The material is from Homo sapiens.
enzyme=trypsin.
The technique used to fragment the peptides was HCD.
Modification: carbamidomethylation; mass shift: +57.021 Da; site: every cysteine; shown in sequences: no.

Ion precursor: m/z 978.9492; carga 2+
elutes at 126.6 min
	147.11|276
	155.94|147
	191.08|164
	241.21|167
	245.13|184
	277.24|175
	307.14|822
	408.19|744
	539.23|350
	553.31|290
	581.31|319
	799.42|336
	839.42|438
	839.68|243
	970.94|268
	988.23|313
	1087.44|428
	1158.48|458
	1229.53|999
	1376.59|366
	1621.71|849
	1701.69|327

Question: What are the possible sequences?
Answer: (pyro)-QPKPFFAAGNTFEMTCK (confident, 98%)

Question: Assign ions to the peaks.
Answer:
y1 147.11
y2 307.14
y3 408.19
y4 539.23
y9 1087.44
y10 1158.48
y11 1229.53
y12 1376.59
b5 581.31
b7 799.42
b2-H2O 191.08
internal PF 245.13